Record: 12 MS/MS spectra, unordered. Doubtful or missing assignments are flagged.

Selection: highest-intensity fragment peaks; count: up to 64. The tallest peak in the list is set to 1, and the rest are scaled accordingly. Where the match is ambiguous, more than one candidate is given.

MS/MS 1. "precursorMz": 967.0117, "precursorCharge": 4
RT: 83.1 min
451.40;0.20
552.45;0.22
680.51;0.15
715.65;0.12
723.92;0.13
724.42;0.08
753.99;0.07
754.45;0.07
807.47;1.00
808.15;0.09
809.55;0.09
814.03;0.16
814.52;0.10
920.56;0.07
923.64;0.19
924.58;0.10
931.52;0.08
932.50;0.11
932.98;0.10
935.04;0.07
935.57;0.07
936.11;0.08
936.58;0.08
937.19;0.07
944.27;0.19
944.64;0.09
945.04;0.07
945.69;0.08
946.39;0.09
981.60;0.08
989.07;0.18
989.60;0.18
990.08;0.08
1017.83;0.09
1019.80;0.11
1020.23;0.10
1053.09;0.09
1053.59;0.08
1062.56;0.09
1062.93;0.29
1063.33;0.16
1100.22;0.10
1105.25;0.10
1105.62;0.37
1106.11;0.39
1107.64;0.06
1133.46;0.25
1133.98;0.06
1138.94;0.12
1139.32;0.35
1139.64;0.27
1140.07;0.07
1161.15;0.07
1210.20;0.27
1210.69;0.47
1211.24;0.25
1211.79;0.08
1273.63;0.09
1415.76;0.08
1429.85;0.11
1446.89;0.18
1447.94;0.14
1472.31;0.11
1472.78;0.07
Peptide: [+304.2071]-HTHVQDGEAGGITQQIGATNVPLEAINEQTK[+304.2071]
Conf.: 90%
Modified residues: a TMTpro tag on the N-terminus and a TMTpro tag on K31
Intensity explained: 46%
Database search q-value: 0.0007
Organism: Homo sapiens
Annotation: 451.40 -> y1, 552.45 -> y2, 680.51 -> y3, 809.55 -> y4, 1107.64 -> y7, 1446.89 -> y10, 753.99 -> b12^2+, 932.50 -> b15^2+, 989.07 -> b16^2+, 1017.83 -> b17^2+, 1053.09 -> b18^2+, 1210.20 -> b21^2+, 807.47 -> b21^3+, 981.60 -> b26^3+, 1062.93 -> b28^3+, 1105.62 -> b29^3+, 1139.32 -> b30^3+, 1429.85 -> y10-17, 936.11 -> y15-18^2+, 1062.56 -> b7-17, 923.64 -> y5 or b15-18^2+, 1447.94 -> y10 M+1

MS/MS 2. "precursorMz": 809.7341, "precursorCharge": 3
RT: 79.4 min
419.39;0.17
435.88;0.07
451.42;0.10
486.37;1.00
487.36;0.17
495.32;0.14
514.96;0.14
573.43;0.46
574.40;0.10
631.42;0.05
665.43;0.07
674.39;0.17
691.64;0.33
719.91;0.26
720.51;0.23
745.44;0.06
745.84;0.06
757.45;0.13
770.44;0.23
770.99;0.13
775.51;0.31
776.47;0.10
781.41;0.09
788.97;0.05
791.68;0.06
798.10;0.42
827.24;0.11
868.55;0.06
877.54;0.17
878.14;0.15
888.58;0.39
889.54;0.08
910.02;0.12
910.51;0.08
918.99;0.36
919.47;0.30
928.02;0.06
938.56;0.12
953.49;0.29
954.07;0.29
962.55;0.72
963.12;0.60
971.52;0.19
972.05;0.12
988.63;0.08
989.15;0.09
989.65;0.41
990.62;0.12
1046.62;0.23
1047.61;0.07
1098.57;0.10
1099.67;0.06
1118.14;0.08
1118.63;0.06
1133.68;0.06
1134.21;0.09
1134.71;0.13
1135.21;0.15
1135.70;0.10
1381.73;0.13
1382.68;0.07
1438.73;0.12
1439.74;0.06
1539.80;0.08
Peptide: [+304.2071]-NPDGSITGPWC[+57.0215]YTTSPTLR
Conf.: 99%
Modified residues: a TMTpro tag on the N-terminus and carbamidomethylation on C11
Intensity explained: 64%
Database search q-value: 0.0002
Organism: Bos taurus
Annotation: 486.37 -> y4, 573.43 -> y5, 674.39 -> y6, 938.56 -> y8, 1098.57 -> y9, 1381.73 -> y11, 691.64 -> y11^2+, 1438.73 -> y12, 719.91 -> y12^2+, 1539.80 -> y13, 770.44 -> y13^2+, 419.39 -> b1, 631.42 -> b3, 888.58 -> b6, 989.65 -> b7, 495.32 -> b7^2+, 1046.62 -> b8, 665.43 -> b10^2+, 745.44 -> b11^2+, 877.54 -> b13^2+, 928.02 -> b14^2+, 868.55 -> b13-18^2+, 918.99 -> b14-18^2+, 962.55 -> b15-18^2+, 1118.14 -> b18-18^2+, 757.45 -> b5-18 or y7-18, 775.51 -> y7 or b5, 827.24 -> y14^2+ or b12^2+, 971.52 -> b15^2+ or b7-18, 487.36 -> y4 M+1, 574.40 -> y5 M+1, 889.54 -> b6 M+1, 990.62 -> b7 M+1, 1047.61 -> b8 M+1, 1099.67 -> y9 M+1, 1382.68 -> y11 M+1, 1439.74 -> y12 M+1

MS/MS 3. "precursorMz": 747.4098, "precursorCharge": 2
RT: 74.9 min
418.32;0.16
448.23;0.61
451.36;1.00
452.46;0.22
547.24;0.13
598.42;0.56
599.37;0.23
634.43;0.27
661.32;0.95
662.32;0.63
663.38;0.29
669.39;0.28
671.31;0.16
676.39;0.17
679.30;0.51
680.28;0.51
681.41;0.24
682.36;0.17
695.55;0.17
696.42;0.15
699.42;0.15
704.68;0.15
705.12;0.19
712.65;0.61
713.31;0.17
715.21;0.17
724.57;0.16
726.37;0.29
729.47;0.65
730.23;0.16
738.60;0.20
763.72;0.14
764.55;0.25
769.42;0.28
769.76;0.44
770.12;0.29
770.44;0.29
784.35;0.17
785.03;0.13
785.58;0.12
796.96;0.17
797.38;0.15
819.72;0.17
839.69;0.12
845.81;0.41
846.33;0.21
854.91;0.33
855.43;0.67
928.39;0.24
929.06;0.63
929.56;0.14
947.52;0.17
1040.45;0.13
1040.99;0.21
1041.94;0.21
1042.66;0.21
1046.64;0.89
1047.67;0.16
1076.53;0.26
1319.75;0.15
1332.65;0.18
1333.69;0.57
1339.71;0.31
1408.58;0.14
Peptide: [+304.2071]-IESALLDGSER
Conf.: 90%
Modified residues: a TMTpro tag on the N-terminus
Intensity explained: 16%
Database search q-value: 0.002
Organism: Homo sapiens
Annotation: 448.23 -> y4, 676.39 -> y6, 947.52 -> y9, 1076.53 -> y10, 418.32 -> b1, 547.24 -> b2, 634.43 -> b3, 1046.64 -> b7, 1319.75 -> b10, 738.60 -> precursor-18^2+, 1047.67 -> b7 M+1

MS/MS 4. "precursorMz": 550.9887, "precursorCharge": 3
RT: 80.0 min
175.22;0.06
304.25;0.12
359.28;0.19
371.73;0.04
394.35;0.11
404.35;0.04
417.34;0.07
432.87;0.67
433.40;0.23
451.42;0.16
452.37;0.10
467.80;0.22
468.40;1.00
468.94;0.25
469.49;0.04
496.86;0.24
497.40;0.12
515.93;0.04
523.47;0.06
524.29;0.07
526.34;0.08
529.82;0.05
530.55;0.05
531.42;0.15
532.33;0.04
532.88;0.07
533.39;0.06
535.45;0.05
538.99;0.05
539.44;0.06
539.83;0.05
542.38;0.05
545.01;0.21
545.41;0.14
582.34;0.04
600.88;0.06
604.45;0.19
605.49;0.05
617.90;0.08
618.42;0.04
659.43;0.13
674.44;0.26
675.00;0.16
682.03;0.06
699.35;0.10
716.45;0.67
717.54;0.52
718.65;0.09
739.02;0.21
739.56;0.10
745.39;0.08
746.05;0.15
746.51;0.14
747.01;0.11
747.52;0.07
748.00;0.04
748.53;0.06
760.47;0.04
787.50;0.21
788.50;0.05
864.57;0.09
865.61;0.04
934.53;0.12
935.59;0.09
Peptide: [+304.2071]-VTVLFAGQNIER
Conf.: 99%
Modified residues: a TMTpro tag on the N-terminus
Intensity explained: 46%
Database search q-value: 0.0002
Organism: Homo sapiens
Annotation: 175.22 -> y1, 304.25 -> y2, 417.34 -> y3, 531.42 -> y4, 659.43 -> y5, 716.45 -> y6, 787.50 -> y7, 394.35 -> y7^2+, 934.53 -> y8, 467.80 -> y8^2+, 524.29 -> y9^2+, 404.35 -> b1, 604.45 -> b3, 864.57 -> b5, 432.87 -> b5^2+, 496.86 -> b7^2+, 617.90 -> b9^2+, 674.44 -> b10^2+, 739.02 -> b11^2+, 545.01 -> precursor-18^3+, 532.33 -> y4 M+1, 605.49 -> b3 M+1, 788.50 -> y7 M+1, 865.61 -> b5 M+1

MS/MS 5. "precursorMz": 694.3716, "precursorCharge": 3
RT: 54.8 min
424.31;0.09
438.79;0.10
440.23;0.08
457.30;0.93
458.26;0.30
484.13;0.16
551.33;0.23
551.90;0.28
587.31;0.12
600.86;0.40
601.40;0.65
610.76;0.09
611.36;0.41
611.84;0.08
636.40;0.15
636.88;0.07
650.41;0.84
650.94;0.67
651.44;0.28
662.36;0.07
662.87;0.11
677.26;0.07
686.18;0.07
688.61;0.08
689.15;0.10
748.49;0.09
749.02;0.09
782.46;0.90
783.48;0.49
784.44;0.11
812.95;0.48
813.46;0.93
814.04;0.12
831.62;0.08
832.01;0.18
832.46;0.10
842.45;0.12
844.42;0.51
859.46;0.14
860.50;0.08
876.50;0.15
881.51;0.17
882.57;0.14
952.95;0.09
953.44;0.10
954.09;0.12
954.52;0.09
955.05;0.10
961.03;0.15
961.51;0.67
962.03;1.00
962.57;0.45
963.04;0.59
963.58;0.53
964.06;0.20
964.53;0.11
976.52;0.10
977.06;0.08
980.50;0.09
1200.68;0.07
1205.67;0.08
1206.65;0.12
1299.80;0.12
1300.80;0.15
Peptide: [+304.2071]-DRDGQPQVVPVEGPQR
Conf.: 99%
Modified residues: a TMTpro tag on the N-terminus
Intensity explained: 38%
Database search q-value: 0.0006
Organism: Homo sapiens
Annotation: 457.30 -> y4, 782.46 -> y7, 881.51 -> y8, 980.50 -> y9, 1205.67 -> y11, 831.62 -> y15^2+, 876.50 -> b5, 438.79 -> b5^2+, 551.33 -> b7^2+, 1200.68 -> b8, 600.86 -> b8^2+, 1299.80 -> b9, 650.41 -> b9^2+, 812.95 -> b12^2+, 954.09 -> b15^2+, 440.23 -> y4-17, 859.46 -> b5-17, 832.46 -> b13-18^2+, 748.49 -> b4 or b11^2+, 688.61 -> precursor-18^3+, 458.26 -> y4 M+1, 783.48 -> y7 M+1, 860.50 -> b5-17 M+1

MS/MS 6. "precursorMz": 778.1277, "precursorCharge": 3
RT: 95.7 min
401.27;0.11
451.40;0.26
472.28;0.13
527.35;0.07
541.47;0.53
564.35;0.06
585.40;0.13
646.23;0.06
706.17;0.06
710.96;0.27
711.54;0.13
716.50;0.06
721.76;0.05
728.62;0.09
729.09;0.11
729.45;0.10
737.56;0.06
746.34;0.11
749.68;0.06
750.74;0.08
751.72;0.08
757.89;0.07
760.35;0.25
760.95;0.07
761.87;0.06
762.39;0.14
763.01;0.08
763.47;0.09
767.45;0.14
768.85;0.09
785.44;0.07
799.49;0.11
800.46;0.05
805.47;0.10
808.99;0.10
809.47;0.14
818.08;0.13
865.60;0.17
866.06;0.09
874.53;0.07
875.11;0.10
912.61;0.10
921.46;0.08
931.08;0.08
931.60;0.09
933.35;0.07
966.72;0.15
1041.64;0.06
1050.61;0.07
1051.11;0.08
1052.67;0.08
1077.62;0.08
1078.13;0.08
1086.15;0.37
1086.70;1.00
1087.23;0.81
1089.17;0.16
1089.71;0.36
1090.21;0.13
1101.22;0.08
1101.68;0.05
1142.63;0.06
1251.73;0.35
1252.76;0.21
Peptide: [+304.2071]-K[+304.2071]QSEPLEITLLAPER
Conf.: 99%
Modified residues: a TMTpro tag on the N-terminus and a TMTpro tag on K1
Intensity explained: 31%
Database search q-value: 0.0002
Organism: Homo sapiens
Annotation: 401.27 -> y3, 472.28 -> y4, 585.40 -> y5, 799.49 -> y7, 912.61 -> y8, 1041.64 -> y9, 1251.73 -> y11, 737.56 -> b1, 865.60 -> b2, 541.47 -> b4^2+, 710.96 -> b7^2+, 767.45 -> b8^2+, 818.08 -> b9^2+, 874.53 -> b10^2+, 931.08 -> b11^2+, 966.72 -> b12^2+, 808.99 -> b9-18^2+, 800.46 -> y7 M+1, 1252.76 -> y11 M+1

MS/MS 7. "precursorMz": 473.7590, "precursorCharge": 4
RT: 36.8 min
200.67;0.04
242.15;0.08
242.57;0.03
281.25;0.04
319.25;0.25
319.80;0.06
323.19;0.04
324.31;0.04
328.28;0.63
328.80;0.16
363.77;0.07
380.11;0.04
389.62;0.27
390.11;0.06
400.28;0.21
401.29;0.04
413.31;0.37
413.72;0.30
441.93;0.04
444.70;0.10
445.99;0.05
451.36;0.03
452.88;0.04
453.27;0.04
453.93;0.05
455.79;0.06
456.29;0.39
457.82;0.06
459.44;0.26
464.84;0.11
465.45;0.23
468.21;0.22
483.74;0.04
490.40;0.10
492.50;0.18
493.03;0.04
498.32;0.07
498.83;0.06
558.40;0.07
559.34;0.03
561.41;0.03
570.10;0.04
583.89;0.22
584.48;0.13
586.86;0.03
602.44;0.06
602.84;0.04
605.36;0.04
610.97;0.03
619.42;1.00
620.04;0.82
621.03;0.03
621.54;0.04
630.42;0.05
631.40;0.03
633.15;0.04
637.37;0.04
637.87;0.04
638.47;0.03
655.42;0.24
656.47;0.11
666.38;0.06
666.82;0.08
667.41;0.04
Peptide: [+304.2071]-GQAGASRPHAPGTPAGR
Conf.: 99%
Modified residues: a TMTpro tag on the N-terminus
Intensity explained: 41%
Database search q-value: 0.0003
Organism: Homo sapiens
Annotation: 400.28 -> y4, 558.40 -> y6, 655.42 -> y7, 328.28 -> y7^2+, 666.82 -> y14^2+, 444.70 -> y14^3+, 490.40 -> b2, 561.41 -> b3, 583.89 -> b9^2+, 619.42 -> b10^2+, 413.31 -> b10^3+, 464.84 -> b12^3+, 401.29 -> y4 M+1, 559.34 -> y6 M+1, 656.47 -> y7 M+1

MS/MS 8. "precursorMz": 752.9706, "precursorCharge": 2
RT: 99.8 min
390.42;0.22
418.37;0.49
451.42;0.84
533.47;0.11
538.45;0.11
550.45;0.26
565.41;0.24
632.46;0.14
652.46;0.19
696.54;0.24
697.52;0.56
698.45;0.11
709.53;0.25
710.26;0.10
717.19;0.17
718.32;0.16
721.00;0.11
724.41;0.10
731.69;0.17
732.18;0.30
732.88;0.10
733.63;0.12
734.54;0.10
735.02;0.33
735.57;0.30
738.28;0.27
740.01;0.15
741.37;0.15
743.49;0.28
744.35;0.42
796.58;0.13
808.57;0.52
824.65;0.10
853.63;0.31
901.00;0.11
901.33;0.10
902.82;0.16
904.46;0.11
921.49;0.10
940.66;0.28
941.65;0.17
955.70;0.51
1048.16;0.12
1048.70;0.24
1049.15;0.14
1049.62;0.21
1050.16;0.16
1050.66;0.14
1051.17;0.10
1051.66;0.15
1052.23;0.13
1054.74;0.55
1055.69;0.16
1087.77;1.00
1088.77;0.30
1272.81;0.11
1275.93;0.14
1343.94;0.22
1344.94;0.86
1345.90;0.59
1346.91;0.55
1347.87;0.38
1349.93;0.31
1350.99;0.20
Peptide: [+304.2071]-IFSGVFVK[+304.2071]
Conf.: 99%
Modified residues: a TMTpro tag on the N-terminus and a TMTpro tag on K8
Intensity explained: 46%
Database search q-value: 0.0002
Organism: Homo sapiens
Annotation: 451.42 -> y1, 550.45 -> y2, 697.52 -> y3, 796.58 -> y4, 853.63 -> y5, 940.66 -> y6, 1087.77 -> y7, 418.37 -> b1, 565.41 -> b2, 652.46 -> b3, 709.53 -> b4, 808.57 -> b5, 955.70 -> b6, 1054.74 -> b7, 533.47 -> y2-17, 390.42 -> a1, 744.35 -> precursor-18^2+, 698.45 -> y3 M+1, 941.65 -> y6 M+1, 1055.69 -> b7 M+1, 1088.77 -> y7 M+1

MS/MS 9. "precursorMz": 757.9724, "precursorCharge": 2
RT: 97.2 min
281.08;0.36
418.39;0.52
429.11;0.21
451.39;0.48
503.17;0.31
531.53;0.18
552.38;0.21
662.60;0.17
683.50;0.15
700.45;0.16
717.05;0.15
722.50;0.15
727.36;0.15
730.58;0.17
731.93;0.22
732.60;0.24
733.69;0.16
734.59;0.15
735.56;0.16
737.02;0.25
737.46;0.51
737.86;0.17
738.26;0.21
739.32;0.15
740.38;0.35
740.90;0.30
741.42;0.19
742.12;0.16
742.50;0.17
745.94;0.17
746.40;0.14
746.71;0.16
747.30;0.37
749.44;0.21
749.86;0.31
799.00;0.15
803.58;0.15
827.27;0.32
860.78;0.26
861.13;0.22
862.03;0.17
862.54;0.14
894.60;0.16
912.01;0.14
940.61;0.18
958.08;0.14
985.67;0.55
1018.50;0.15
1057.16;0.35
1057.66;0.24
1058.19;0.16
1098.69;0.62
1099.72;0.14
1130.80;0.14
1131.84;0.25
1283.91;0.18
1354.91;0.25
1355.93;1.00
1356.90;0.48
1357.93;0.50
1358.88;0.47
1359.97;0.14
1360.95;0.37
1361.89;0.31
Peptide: no reliable match

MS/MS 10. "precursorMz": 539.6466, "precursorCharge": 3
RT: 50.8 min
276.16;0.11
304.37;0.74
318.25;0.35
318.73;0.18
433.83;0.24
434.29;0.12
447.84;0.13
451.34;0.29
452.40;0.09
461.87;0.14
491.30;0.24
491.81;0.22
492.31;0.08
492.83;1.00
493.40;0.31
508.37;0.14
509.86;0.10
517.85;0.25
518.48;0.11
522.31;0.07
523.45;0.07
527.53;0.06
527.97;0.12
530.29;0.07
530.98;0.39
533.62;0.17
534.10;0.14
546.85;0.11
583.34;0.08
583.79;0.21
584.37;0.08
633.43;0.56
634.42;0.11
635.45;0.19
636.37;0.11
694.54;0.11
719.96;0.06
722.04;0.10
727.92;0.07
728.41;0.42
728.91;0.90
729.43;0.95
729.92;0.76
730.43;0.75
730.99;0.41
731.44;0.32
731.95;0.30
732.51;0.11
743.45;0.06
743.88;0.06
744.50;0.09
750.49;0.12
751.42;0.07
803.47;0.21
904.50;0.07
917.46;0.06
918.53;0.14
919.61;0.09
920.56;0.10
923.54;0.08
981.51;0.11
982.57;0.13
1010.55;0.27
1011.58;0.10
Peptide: none found

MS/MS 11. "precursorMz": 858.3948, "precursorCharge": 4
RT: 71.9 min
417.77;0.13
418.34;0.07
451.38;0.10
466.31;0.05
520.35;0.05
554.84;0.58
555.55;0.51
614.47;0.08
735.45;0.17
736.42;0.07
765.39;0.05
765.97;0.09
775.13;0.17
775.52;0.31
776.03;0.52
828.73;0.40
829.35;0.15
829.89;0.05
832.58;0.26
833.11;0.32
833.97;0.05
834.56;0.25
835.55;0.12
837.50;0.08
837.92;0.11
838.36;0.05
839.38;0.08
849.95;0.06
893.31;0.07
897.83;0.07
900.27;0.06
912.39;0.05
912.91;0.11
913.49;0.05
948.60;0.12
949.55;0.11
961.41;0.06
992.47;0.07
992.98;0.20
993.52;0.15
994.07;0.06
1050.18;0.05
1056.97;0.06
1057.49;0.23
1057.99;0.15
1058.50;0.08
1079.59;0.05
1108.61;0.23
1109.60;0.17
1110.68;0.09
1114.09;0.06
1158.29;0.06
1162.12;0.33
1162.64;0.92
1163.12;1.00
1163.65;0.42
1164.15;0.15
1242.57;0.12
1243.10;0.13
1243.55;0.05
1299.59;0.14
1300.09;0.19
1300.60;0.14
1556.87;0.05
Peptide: [+304.2071]-TNTNVNC[+57.0215]PIEC[+57.0215]FM[+15.9949]PLDVQADREDSRE
Conf.: 90%
Modified residues: a TMTpro tag on the N-terminus, carbamidomethylation on C7, carbamidomethylation on C11 and oxidation on M13
Intensity explained: 29%
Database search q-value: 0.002
Organism: Homo sapiens
Annotation: 765.39 -> y13^2+, 912.91 -> y15^2+, 992.47 -> y16^2+, 1162.12 -> y19^2+, 775.13 -> y19^3+, 828.73 -> y20^3+, 520.35 -> b2, 735.45 -> b4, 834.56 -> b5, 417.77 -> b5^2+, 948.60 -> b6, 1108.61 -> b7, 554.84 -> b7^2+, 1300.60 -> b9-18, 736.42 -> b4 M+1, 835.55 -> b5 M+1, 1109.60 -> b7 M+1

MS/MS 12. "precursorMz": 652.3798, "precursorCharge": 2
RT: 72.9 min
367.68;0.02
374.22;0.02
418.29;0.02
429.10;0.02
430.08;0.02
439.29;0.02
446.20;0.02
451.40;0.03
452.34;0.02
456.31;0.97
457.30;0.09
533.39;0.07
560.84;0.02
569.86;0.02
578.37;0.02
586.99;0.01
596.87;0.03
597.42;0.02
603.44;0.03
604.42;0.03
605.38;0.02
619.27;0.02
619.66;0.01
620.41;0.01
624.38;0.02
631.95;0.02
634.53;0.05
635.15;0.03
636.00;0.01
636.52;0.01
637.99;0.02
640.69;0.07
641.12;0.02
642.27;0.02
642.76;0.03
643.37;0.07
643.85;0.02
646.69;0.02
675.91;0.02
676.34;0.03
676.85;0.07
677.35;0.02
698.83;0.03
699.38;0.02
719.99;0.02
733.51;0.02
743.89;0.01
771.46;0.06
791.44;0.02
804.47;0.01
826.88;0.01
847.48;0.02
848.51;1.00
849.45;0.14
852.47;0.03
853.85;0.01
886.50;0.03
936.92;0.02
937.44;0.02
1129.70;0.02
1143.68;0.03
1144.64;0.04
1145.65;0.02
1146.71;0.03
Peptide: [+304.2071]-LDSIDPALR
Conf.: 80%
Annotation: 456.31 -> y4, 771.46 -> y7, 886.50 -> y8, 418.29 -> b1, 533.39 -> b2, 848.51 -> b5, 1129.70 -> b8, 439.29 -> y4-17, 643.37 -> precursor-18^2+, 457.30 -> y4 M+1, 849.45 -> b5 M+1

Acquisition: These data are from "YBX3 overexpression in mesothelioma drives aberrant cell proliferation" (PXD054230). Species: Homo sapiens. The sample: material: cultured cells; extract: OOPS interface (RNA-bound proteins); mixed conditions: mesothelioma patient-derived cell lines 7T, 8T, 13T and healthy primary control cells. Cleaved with trypsin. MS instrument: Orbitrap Fusion Lumos | fragmentation: CID. Expect fragment mass errors of up to 0.5 m/z.